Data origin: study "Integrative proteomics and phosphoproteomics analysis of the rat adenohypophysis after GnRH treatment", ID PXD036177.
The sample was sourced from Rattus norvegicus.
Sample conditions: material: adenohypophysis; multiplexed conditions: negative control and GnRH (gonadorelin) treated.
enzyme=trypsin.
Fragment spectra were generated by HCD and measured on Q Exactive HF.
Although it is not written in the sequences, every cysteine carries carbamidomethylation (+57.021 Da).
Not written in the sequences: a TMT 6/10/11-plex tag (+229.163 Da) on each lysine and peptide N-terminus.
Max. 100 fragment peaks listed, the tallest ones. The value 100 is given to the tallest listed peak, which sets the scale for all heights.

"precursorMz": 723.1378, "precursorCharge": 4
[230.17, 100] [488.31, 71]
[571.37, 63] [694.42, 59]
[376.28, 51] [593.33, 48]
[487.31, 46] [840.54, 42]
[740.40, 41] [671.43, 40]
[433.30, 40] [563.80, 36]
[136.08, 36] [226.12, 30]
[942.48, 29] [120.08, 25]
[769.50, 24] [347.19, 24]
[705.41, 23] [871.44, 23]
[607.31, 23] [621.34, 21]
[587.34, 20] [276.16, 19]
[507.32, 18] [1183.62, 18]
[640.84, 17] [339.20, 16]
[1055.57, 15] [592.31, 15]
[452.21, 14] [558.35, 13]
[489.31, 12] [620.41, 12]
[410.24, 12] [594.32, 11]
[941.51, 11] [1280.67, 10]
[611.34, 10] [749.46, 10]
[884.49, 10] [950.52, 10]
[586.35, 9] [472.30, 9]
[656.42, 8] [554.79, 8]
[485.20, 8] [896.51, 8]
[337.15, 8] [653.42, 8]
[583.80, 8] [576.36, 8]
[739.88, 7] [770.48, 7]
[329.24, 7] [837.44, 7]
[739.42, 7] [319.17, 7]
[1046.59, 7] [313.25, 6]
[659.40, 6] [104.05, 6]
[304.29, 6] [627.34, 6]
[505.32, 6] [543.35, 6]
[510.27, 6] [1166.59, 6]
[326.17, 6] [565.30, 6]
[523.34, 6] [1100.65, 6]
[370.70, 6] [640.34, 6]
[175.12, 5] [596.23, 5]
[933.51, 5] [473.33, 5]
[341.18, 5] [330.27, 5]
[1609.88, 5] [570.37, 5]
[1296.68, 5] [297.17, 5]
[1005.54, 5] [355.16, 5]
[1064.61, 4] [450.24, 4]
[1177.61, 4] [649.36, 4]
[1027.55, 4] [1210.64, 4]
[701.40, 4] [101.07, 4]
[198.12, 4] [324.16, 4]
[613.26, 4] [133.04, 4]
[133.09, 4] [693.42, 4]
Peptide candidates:
#1 LEVPTDGNAGLLAEPQIAMFCGK - very high
Mods: only the fixed ones
Calculated monoisotopic mass: 2888.5182 Da
Bonds covered: 14 of 22
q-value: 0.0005
Species: Rattus norvegicus
Observed mass: 2888.522 Da
Order not fixed by the main ion series: L1-E2, P4-D6, A9-G10, L11-E14, Q16-I17
Matched peaks:
- intact tag, 230.17
- b3, 571.37
- y1, 376.28
- y3, 593.33
- y4, 740.40
- y2, 433.30
- y6, 942.48
- immonium F, 120.08
- y5, 871.44
- b10, 1183.62
- y9(2+), 640.84
- int(PQI), 339.20
- b8, 1055.57
- y8(2+), 592.31
- int(PQIA), 410.24
- b7, 941.51
- y9, 1280.67
- b6, 884.49
- b2, 472.30
- int(PTDGN), 485.20
- int(EPQ-H2O), 337.15
- y8-NH3(2+), 583.80
- immonium M, 104.05
- b10-NH3, 1166.59
- int(EVP), 326.17
- y4(2+), 370.70
- b14, 1609.88
- y3(2+), 297.17
- int(EPQ), 355.16
- immonium Q, 101.07
- immonium C(cam), 133.04